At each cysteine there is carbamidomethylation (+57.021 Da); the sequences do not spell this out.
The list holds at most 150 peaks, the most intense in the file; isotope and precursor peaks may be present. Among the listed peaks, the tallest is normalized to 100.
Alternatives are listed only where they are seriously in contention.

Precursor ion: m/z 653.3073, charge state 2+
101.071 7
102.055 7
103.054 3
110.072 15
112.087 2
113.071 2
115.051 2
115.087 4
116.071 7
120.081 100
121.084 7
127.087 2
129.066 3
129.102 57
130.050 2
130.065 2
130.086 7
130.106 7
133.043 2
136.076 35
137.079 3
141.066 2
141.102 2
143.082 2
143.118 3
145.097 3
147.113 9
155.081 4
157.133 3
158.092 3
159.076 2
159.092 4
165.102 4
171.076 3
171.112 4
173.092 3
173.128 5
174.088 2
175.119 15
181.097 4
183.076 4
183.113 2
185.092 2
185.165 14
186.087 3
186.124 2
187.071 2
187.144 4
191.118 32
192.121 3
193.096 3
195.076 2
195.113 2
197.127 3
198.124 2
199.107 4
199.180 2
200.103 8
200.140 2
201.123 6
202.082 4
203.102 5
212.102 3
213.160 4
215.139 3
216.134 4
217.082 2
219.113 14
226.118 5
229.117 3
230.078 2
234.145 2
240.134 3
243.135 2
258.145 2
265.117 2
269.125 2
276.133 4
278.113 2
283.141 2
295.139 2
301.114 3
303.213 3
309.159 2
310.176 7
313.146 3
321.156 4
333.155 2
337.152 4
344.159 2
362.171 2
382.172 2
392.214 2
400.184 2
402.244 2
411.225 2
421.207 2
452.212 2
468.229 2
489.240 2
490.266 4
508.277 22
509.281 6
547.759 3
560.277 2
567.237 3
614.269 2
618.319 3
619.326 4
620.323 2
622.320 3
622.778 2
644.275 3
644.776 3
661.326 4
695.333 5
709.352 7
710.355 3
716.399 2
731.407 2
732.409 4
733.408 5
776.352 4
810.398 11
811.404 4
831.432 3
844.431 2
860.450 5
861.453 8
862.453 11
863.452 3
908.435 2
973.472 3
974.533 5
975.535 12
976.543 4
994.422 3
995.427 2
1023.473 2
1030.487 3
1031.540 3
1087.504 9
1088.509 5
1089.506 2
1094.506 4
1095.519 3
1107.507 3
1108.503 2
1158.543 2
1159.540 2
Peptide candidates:
* FAGGYTSNPTYK (prob. 99%)
Elemental formula: C60H84N14O19
Error: -2.8 ppm
Explained intensity: 52%
Species: Homo sapiens
Order not fixed by the main ion series: none
Interpreted peaks:
  101.071 AG-CO internal
  115.051 GG internal
  120.081 imm. F
  121.084 imm. F isotope
  129.066 AG internal
  129.102 y1-H2O
  130.086 y1-NH3
  136.076 imm. Y
  137.079 imm. Y isotope
  147.113 y1
  171.112 PT-CO internal
  174.088 SN-CO internal
  181.097 PT-H2O internal
  186.087 AGG internal
  191.118 a2
  192.121 a2 isotope
  199.107 PT internal
  202.082 SN internal
  212.102 NP internal
  219.113 b2
  265.117 YT internal
  276.133 b3
  278.113 GGY internal
  310.176 y2
  333.155 b4
  344.159 PTY-H2O internal
  362.171 PTY internal
  400.184 TSNP internal
  411.225 y3
  490.266 y4-H2O
  508.277 y4
  509.281 y4 isotope
  622.320 y5
  709.352 y6
  710.355 y6 isotope
  810.398 y7
  811.404 y7 isotope
  1030.487 y9
  1087.504 y10
  1088.509 y10 isotope
  1089.506 y10 2nd isotope
  1158.543 y11
  1159.540 y11 isotope

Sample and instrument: Derived from Homo sapiens. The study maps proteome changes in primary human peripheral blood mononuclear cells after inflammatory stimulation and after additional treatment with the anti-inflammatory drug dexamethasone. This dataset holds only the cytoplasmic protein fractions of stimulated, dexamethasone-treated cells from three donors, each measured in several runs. Recorded for this sample: material: peripheral blood mononuclear cells; treatment: inflammatory stimulation plus dexamethasone; extract: cytoplasmic proteins. Fragmentation = HCD.